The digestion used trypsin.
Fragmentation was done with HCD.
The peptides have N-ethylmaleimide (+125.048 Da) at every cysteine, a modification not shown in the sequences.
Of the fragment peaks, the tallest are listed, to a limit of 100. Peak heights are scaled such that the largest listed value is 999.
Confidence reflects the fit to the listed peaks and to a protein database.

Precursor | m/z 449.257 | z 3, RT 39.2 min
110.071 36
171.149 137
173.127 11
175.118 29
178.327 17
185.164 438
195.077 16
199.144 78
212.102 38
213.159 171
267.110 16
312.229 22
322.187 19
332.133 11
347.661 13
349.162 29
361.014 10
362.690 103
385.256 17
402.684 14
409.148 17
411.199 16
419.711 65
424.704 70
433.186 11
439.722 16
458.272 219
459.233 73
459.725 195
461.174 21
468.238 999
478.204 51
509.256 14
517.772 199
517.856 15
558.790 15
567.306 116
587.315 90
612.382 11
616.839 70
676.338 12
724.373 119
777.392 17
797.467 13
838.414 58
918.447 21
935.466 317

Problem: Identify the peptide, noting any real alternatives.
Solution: LVVVPNHEPSVR
Probability correct: 99%

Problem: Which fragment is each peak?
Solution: 468.238 y8^2+, 185.164 a2, 935.466 y8, 458.272 y4, 517.772 y9^2+, 459.725 y8-NH3^2+, 213.159 b2, 171.149 internal-VV-CO, 724.373 y6, 567.306 y10^2+, 362.690 y6^2+, 587.315 y5, 199.144 internal-VV, 459.233 y8-H2O^2+, 616.839 y11^2+, 419.711 y7^2+, 838.414 y7, 478.204 internal-PNHE, 212.102 internal-PN, 110.071 imm H, 349.162 internal-PNH, 175.118 y1, 312.229 b3, 918.447 y8-NH3, 411.199 y7-NH3^2+, 267.110 internal-HE, 558.790 y10-NH3^2+, 509.256 y9-NH3^2+

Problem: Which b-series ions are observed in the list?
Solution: b2 and b3.

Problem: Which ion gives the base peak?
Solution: That peak, m/z 468.238, is y8^2+: the last 8 residues (PNHEPSVR), charge 2+.

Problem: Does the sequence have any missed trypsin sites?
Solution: Missed sites: 0.